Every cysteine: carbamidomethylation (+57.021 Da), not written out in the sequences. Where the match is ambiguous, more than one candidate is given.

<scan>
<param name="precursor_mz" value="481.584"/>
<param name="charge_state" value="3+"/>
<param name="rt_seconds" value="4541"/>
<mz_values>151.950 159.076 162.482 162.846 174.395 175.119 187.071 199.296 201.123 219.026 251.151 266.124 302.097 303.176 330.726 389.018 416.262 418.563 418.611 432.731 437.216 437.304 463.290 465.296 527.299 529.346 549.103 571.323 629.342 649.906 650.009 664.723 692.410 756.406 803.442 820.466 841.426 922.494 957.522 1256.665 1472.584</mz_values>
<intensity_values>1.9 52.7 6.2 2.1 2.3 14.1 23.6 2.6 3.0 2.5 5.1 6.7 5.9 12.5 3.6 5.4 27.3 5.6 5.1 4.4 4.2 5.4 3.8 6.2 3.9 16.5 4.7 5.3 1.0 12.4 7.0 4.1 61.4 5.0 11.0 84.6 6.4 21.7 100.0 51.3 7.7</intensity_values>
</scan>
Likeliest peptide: DADAIHQYLLQR
Estimated confidence: 0.99
Molecular formula: C63H99N19O20; Monoisotopic mass: 1441.7314 Da; Intensity explained: 79%; Cleavages seen: 9 of 11; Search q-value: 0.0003; Neutral mass: 1441.730 Da; Order not shown by the fragments: D1-A2, A4-I5
Peaks accounted for: 159.076 (a(2)) | 175.119 (y(1)) | 187.071 (b(2)) | 251.151 (IH internal) | 266.124 (HQ internal) | 302.097 (b(3)) | 303.176 (y(2)) | 416.262 (y(3)) | 437.216 (DAIH internal) | 527.299 (y(8)-NH3++) | 529.346 (y(4)) | 571.323 (y(9)++) | 692.410 (y(5)) | 803.442 (y(6)-NH3) | 820.466 (y(6)) | 957.522 (y(7)) | 1256.665 (y(10))

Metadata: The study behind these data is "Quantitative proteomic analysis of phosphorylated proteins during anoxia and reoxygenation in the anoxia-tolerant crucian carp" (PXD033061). The sample was prepared from Carassius carassius. Recorded for this sample: material: brain; extract: phosphopeptides (TiO2 enrichment). Proteolysis: trypsin. The data come from Q Exactive.